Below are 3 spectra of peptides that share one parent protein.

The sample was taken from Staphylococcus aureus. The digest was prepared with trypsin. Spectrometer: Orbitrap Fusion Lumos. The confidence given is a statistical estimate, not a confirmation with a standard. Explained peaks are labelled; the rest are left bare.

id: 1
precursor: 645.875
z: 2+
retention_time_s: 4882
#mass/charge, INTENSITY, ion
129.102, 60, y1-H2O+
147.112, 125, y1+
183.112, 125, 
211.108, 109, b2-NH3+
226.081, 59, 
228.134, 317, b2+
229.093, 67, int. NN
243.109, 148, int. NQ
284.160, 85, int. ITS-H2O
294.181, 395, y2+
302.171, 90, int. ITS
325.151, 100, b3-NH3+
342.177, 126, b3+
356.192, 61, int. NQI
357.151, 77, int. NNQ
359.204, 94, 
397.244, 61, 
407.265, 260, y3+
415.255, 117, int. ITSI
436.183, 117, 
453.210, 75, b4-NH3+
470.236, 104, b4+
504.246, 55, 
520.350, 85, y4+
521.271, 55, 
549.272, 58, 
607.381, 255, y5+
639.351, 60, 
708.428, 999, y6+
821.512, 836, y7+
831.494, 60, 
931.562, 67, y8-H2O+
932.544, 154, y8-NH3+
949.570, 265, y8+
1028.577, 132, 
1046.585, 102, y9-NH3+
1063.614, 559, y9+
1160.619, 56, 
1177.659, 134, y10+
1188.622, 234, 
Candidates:
* LNNQITSIIFK - very high

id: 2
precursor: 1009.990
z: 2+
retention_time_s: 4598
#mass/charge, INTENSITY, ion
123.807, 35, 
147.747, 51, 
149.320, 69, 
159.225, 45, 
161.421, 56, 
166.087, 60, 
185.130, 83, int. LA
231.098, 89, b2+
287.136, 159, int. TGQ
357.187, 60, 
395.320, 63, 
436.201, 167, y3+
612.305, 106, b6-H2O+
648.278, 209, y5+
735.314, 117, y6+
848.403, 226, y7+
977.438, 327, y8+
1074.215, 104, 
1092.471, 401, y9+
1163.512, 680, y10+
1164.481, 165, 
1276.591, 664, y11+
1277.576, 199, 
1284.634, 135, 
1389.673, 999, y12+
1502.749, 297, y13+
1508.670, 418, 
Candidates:
* TETGQILLADEISPDTC[+57.0215]R - very high

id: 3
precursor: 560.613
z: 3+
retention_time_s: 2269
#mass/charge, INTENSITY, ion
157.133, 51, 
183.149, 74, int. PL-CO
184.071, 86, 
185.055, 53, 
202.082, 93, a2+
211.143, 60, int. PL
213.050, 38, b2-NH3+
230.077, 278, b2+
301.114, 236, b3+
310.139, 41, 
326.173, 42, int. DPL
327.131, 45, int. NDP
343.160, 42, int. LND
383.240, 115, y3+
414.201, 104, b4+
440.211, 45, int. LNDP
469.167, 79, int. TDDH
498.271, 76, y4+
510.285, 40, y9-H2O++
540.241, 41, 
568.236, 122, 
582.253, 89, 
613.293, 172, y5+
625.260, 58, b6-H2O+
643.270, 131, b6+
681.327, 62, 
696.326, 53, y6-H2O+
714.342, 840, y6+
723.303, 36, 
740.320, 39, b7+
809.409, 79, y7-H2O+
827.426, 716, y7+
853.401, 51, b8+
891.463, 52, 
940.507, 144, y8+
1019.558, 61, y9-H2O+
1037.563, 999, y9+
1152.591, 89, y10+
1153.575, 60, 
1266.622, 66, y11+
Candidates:
* NDALNDPLITDDHVK - very high

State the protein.
Phosphoribosylaminoimidazole-succinocarboxamide synthase (purC, P65891).

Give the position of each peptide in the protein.
LNNQITSIIFK (46-56), NDALNDPLITDDHVK (121-135), TETGQILLADEISPDTCR (180-197).

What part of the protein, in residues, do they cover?
Covered residues: 44/234 (19%).